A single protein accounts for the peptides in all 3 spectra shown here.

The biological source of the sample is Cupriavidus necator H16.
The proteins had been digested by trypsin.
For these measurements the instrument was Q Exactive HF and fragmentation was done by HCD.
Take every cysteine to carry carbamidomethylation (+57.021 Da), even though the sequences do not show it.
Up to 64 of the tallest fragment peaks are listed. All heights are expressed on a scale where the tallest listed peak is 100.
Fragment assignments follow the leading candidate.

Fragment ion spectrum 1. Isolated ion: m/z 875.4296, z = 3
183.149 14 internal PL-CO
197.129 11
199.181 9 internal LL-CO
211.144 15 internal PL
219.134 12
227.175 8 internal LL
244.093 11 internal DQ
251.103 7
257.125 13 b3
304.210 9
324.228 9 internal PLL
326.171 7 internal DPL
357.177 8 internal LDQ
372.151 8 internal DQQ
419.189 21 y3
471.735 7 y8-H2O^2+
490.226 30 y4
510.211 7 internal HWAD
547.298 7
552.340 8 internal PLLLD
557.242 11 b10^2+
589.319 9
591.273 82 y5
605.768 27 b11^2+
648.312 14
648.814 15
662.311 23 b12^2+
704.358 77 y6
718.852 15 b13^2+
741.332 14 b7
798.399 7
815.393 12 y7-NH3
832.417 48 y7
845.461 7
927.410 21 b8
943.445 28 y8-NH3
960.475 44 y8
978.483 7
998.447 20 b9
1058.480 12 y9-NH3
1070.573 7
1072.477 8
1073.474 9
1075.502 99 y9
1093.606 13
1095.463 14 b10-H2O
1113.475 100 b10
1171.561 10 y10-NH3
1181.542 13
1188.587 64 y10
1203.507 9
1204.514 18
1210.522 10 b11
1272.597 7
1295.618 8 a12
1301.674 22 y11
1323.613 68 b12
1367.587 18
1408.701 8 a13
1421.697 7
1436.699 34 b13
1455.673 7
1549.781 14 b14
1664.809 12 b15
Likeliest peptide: AANAEFHWADPLLLDQQLTADER, probability 0.99

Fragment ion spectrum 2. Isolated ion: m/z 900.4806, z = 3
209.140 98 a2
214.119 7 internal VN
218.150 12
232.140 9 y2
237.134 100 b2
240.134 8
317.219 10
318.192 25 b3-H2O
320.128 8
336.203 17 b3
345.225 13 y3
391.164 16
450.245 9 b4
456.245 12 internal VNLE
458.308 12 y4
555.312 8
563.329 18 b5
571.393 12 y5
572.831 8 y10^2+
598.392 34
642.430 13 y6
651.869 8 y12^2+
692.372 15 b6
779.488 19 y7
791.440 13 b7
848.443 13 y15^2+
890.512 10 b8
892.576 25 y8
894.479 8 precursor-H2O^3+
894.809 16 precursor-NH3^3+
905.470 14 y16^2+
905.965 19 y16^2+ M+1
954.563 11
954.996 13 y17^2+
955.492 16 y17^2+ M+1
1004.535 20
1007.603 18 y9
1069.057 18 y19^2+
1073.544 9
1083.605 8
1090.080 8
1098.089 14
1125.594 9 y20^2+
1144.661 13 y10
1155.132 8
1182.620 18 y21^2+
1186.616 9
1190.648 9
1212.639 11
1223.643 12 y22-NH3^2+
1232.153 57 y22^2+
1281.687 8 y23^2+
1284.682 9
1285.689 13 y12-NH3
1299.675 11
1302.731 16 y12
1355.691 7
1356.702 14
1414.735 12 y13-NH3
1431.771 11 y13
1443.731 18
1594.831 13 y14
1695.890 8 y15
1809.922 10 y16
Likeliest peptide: HVVNLEVVNTYEGTHDIHALILGR, probability 0.99

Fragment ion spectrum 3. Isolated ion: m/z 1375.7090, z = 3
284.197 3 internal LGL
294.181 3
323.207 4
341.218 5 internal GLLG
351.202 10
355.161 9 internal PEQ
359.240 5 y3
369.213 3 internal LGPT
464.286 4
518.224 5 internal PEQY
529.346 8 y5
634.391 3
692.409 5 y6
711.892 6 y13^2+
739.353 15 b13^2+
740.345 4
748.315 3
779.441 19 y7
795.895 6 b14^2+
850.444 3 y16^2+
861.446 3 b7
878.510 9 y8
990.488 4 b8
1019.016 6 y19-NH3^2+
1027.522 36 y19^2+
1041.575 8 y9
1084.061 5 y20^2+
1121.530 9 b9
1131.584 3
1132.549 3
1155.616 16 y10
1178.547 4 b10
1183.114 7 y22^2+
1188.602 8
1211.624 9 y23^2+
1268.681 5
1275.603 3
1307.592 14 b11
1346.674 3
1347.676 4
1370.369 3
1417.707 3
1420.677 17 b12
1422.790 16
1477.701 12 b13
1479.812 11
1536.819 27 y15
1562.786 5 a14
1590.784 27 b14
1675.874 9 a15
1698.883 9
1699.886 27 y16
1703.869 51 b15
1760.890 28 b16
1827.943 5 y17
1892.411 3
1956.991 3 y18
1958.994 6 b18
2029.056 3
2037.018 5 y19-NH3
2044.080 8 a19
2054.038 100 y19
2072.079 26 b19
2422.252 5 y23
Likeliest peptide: TDVEIFREMGELGLLGPTIPEQYGGPGLNYVSYGLIAR, probability 0.99

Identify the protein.
glutaryl-CoA dehydrogenase (ETF) (gcdH, Q0K7X5).

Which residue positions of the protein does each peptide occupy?
AANAEFHWADPLLLDQQLTADER (2-24), TDVEIFREMGELGLLGPTIPEQYGGPGLNYVSYGLIAR (51-88), HVVNLEVVNTYEGTHDIHALILGR (365-388).

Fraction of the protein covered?
They account for 85 of the protein's 397 residues (21%).